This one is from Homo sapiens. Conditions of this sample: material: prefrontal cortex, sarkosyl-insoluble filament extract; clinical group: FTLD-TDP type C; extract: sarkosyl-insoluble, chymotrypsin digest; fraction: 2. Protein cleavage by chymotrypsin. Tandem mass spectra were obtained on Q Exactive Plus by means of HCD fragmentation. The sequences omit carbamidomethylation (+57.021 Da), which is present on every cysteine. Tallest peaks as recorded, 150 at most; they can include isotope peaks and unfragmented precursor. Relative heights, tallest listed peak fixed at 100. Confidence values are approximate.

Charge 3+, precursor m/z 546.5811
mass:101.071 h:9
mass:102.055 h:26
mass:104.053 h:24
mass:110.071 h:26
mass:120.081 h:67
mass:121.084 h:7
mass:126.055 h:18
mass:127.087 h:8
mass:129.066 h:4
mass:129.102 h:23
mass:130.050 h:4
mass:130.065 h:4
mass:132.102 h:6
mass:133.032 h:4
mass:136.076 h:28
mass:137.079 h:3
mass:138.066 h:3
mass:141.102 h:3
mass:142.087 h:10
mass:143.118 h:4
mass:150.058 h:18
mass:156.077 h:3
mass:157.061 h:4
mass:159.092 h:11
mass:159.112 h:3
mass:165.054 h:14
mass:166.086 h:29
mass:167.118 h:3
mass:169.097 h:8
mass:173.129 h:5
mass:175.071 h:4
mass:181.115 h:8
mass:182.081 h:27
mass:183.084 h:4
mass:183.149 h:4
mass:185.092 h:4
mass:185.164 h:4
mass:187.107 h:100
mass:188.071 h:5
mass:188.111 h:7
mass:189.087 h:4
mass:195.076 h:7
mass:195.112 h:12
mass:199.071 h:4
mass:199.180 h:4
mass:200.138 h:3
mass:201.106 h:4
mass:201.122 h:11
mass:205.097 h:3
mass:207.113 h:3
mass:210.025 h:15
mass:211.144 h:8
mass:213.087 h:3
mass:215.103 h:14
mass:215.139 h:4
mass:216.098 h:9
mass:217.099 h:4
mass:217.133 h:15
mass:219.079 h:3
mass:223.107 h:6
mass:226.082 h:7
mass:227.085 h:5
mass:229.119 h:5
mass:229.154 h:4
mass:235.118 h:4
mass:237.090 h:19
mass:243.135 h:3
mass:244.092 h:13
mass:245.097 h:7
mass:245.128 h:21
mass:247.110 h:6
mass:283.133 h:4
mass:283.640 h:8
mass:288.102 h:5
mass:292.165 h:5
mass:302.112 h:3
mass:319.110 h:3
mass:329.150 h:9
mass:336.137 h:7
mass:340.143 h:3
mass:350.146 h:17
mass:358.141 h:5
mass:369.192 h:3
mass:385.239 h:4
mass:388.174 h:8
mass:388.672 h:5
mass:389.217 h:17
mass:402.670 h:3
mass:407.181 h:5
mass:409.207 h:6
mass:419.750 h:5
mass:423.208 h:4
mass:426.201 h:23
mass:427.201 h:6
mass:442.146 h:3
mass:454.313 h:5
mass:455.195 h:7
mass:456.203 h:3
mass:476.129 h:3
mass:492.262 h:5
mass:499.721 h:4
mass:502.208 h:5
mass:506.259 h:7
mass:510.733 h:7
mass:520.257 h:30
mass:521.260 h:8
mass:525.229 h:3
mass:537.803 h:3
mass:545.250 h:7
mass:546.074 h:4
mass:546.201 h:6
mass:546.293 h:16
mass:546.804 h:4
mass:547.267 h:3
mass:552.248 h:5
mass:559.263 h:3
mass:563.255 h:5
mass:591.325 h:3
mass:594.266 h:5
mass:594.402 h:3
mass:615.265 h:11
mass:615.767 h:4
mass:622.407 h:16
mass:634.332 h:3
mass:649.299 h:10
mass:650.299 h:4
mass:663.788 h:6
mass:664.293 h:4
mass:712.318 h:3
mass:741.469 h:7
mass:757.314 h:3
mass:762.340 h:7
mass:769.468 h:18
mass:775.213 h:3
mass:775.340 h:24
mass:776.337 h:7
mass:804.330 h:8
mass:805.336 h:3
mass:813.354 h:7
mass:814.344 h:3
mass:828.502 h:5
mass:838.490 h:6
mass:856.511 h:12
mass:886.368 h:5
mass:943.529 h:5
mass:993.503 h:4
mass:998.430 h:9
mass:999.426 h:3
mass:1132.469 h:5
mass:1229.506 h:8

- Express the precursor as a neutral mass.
  1636.721 Da, which is the difference m/z − 1.00728 multiplied by 3.

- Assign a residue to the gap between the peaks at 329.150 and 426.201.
  gap=97.051; residue=proline (P); residue mass=97.053

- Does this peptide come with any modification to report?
  No.

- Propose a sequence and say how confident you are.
  DVPPPPMEPDHPFY
Estimated confidence: 0.99

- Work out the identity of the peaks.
  182.081	y1
329.150	y2
426.201	y3
563.255	y4
775.340	y6
388.174	y6^2
1132.469	y9
615.265	y10^2
663.788	y11^2
712.318	y12^2
215.103	b2
409.207	b4
506.259	b5
545.250	y4-18
886.368	y7-18
187.107	a2
292.165	int. PPP
350.146	int. PDH
358.141	int. PME
389.217	int. PPPP
455.195	int. PPME
520.257	int. PPPPM
552.248	int. PPPME
594.266	int. PDHPF
649.299	int. PPPPME
102.055	immonium E
104.053	immonium M
110.071	immonium H
120.081	immonium F
136.076	immonium Y
121.084	immonium F M+1
137.079	immonium Y M+1
183.084	y1 M+1
188.111	a2 M+1
388.672	y6^2 M+1
427.201	y3 M+1
456.203	int. PPME M+1
521.260	int. PPPPM M+1
615.767	y10^2 M+1
650.299	int. PPPPME M+1
664.293	y11^2 M+1
776.337	y6 M+1

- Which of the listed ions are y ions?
  y1, y2, y3, y4, y6, y9, y10, y11 and y12.

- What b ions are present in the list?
  b2, b4 and b5.

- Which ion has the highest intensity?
  What appears at m/z 187.107 is a2, namely the first 2 residues (DV), charge 1+, minus CO.